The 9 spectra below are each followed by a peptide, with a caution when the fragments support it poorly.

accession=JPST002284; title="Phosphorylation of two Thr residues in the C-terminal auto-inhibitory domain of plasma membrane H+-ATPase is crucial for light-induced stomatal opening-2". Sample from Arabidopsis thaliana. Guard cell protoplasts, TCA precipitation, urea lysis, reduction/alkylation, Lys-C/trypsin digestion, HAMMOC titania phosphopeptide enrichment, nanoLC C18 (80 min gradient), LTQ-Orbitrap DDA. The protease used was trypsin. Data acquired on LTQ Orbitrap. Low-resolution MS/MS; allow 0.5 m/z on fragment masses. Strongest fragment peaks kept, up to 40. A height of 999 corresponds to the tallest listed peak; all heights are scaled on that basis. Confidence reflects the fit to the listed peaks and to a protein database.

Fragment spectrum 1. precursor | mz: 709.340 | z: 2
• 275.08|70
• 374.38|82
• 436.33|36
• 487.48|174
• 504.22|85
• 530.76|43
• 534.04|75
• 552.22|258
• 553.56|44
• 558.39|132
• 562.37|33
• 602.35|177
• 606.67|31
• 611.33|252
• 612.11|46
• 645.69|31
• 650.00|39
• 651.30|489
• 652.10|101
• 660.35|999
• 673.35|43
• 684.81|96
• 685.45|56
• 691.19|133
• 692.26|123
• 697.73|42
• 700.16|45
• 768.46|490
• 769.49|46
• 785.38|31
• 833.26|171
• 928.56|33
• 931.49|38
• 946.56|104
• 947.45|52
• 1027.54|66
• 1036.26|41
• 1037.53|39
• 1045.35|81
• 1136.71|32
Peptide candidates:
1) TLS(ph)S(ph)TPLALVGAK (confidence 40%)
2) TLS(ph)ST(ph)PLALVGAK (confidence 30%)
3) T(ph)LSS(ph)TPLALVGAK (confidence 15%)
4) T(ph)LSST(ph)PLALVGAK (confidence 5%)
Ion assignments (top candidate): y3 (275.08); y4 (374.38); y5 (487.48); b5-H3PO4 (552.22); y11-H3PO4^2 (553.56); y6 (558.39); y11^2 (602.35); prec-H3PO4^2 (660.35); y8 (768.46); y8 isotope (769.49); b8-H3PO4 (833.26); b8 (931.49); b9-H3PO4 (946.56); b9-H3PO4 isotope (947.45); b10-H3PO4 (1045.35)

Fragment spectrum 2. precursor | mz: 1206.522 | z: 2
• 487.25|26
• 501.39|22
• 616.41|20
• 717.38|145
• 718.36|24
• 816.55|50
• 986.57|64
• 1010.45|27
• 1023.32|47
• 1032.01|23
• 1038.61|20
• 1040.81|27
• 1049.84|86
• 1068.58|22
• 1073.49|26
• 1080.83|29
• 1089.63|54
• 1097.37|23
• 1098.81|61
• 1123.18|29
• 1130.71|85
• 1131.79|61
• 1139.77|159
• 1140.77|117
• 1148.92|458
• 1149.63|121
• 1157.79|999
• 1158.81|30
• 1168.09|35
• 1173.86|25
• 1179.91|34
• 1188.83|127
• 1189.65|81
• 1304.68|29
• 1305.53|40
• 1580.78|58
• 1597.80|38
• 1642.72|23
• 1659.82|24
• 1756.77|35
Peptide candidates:
1) VGEQNQNGGGS(ph)SSGSGLVTENRPT (confidence 80%)
2) VGEQNQNGGGSS(ph)SGSGLVTENRPT (confidence 10%)
3) VGEQNQNGGGSSS(ph)GSGLVTENRPT (confidence 5%)
Ion assignments (top candidate): y4 (487.25); y5 (616.41); y6 (717.38); y6 isotope (718.36); y7 (816.55); y9 (986.57); b11-H3PO4 (1010.45); b22-H3PO4^2 (1049.84); y10 (1073.49); b12-H3PO4 (1097.37); y11 (1130.71); y11 isotope (1131.79); prec-H3PO4^2 (1157.79); y13 (1304.68); b18-H3PO4 (1597.80); y17 (1642.72); y18 (1756.77)

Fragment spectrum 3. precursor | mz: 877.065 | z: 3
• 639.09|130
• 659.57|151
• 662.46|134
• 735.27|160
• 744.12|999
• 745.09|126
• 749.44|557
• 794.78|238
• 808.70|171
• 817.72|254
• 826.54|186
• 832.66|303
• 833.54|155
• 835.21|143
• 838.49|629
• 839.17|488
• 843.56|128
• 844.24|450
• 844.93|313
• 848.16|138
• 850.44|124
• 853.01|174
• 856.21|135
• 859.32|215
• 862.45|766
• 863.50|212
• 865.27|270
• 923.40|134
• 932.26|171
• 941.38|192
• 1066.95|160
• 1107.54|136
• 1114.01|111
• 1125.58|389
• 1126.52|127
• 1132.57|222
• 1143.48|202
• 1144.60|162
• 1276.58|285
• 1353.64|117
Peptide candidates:
1) GGPES(ph)SGRFSTPLGSGNVLSEEEQK (confidence 40%)
2) GGPESS(ph)GRFSTPLGSGNVLSEEEQK (confidence 30%)
3) GGPESSGRFS(ph)TPLGSGNVLSEEEQK (confidence 10%)
4) GGPESSGRFST(ph)PLGSGNVLSEEEQK (confidence 5%)
Ion assignments (top candidate): y12^2 (639.09); y5 (662.46); y14^2 (744.12); y6 or b15^2 (749.44); y15^2 (794.78); b17^2 or b18-H3PO4^2 (835.21); y23^3 (839.17); prec-H3PO4^3 (844.24); y7 (862.45); y7 isotope (863.50); y10 (1132.57); b11 (1143.48); b11 isotope (1144.60); y12 (1276.58); b13 (1353.64)

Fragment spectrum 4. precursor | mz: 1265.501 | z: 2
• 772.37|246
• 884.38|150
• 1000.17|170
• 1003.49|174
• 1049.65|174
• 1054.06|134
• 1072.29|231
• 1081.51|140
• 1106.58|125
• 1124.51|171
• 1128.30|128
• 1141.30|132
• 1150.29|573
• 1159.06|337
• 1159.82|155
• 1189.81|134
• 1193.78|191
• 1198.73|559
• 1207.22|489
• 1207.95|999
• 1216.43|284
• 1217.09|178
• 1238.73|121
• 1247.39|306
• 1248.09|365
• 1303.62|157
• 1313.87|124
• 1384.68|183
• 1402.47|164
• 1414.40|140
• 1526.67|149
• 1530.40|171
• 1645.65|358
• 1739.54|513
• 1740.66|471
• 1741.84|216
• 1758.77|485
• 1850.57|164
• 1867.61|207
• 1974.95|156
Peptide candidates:
1) ESSETEKPDNGEVQDLSEDASS(ph)P (confidence 90%)
2) ESSETEKPDNGEVQDLSEDAS(ph)SP (confidence 10%)
Formula: C97H153N26O51P | Calculated monoisotopic mass: 2528.9916 Da
Ion assignments (top candidate): y7 (772.37); y9 (1000.17); b9 (1003.49); y19^2 (1049.65); b21^2 (1124.51); y10 (1128.30); b22-H3PO4^2 (1159.06); b22^2 (1207.95); prec-H3PO4^2 (1216.43); b12 (1303.62); b13-H2O (1384.68); b13 (1402.47); b14 (1530.40); b15 (1645.65); y16 (1739.54); y16 isotope (1740.66); b16 (1758.77); y17-NH3 (1850.57); y17 (1867.61); b18 (1974.95)

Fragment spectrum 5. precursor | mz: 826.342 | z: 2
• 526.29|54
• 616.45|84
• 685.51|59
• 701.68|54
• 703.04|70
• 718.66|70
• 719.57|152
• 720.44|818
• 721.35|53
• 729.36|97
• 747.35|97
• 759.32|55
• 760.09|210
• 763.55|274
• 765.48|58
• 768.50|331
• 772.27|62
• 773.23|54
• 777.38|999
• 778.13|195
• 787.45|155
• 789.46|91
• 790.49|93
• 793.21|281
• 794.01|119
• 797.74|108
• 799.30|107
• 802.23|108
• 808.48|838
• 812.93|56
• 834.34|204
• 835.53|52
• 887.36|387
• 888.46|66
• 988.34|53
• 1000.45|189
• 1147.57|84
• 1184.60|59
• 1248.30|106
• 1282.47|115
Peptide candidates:
1) AGSSTTFLS(ph)PPSS(ph)PR (confidence 80%)
2) AGSSTTFLS(ph)PPS(ph)SPR (confidence 15%)
Ion assignments (top candidate): y4 (526.29); y6 (720.44); y6 isotope (721.35); b8-H2O (747.35); b8 (765.48); prec-H3PO4^2 (777.38); y7-H3PO4 (789.46); b9-H3PO4 (834.34); b9-H3PO4 isotope (835.53); y7 (887.36); y7 isotope (888.46); y8 (1000.45); y9 (1147.57); b13-H3PO4 (1282.47)

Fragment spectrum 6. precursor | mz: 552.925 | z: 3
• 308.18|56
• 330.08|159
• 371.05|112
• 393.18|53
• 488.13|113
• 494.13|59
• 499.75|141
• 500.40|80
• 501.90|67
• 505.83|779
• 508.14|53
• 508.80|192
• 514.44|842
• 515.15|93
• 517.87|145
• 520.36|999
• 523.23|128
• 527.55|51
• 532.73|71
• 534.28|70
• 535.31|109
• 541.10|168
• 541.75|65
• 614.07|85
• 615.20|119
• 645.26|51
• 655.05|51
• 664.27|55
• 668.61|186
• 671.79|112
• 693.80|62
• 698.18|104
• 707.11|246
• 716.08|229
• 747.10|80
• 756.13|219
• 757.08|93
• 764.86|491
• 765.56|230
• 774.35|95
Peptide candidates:
1) KWNSEETS(ph)PKATAK (confidence 85%)
2) KWNSEET(ph)SPKATAK (confidence 10%)
Formula: C68H110N19O27P | Calculated monoisotopic mass: 1655.7556 Da
Ion assignments (top candidate): y6^2 (308.18); y8-H3PO4^2 (393.18); a4 (488.13); prec-H3PO4^3 (520.36); y6 (615.20); b5 (645.26); y12^2 (671.79); y13^2 (764.86); b6 (774.35)

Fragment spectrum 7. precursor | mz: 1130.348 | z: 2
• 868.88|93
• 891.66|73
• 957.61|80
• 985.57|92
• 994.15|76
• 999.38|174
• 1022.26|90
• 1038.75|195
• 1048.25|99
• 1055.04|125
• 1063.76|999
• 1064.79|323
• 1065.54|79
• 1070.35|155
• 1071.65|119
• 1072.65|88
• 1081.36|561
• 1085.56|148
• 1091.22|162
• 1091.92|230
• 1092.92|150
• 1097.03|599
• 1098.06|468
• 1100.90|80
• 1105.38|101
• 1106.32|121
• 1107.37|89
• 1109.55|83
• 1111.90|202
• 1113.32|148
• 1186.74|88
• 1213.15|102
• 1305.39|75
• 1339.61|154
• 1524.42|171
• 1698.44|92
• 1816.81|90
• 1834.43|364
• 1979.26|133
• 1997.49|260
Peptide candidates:
1) FGENNEDDDDDEET(ph)EYED (confidence 80%)
2) FGENNEDDDDDEETEY(ph)ED (confidence 10%)
Ion assignments (top candidate): y7 (994.15); prec-H3PO4^2 (1081.36); y8-H2O (1091.22); b13 (1524.42); y13 (1698.44); b15 (1834.43); b16 (1997.49)

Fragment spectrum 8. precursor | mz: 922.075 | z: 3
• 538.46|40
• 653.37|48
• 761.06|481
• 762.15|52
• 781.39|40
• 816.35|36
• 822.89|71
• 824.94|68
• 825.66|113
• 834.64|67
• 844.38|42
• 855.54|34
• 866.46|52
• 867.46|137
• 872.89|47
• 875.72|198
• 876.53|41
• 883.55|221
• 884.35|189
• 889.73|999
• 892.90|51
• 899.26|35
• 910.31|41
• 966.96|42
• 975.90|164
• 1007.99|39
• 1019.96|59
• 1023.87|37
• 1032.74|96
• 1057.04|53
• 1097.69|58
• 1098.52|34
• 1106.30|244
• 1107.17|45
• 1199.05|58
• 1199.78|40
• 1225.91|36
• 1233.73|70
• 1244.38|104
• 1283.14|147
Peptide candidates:
1) SIS(ph)GEFNSLTKPEQEQQQDSERF (confidence 65%)
2) S(ph)ISGEFNSLTKPEQEQQQDSERF (confidence 35%)
Ion assignments (top candidate): y4 (538.46); y5 (653.37); y12^2 (761.06); y6 (781.39); y13^2 (824.94); y14^2 (875.72); prec-H3PO4^3 (889.73); y16^2 (975.90); y17^2 (1032.74); y18^2 (1106.30); y20^2 (1199.05); y21-H3PO4^2 (1233.73); b11 (1244.38)

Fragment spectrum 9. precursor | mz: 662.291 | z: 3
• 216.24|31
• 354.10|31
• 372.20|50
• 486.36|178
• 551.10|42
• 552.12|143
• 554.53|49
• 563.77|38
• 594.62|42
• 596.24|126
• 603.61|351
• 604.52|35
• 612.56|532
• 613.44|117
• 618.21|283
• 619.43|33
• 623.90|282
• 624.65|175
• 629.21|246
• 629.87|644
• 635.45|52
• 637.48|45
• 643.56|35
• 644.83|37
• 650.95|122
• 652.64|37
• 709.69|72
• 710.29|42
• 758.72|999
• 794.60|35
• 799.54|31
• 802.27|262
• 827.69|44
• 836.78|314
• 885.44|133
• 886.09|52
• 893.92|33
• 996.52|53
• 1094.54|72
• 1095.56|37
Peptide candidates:
1) TNS(ph)SPGNFESPLDRPMR (confidence 60%)
2) TNSS(ph)PGNFESPLDRPMR (confidence 35%)
Ion assignments (top candidate): b2 (216.24); b4-H3PO4 (372.20); y8^2 (486.36); a6 or y16-H3PO4^3 (596.24); prec-H3PO4^3 (629.87); y13^2 (758.72); y14^2 (802.27); y15-H3PO4^2 (836.78); b8 or y15^2 (885.44); b9-H2O (996.52)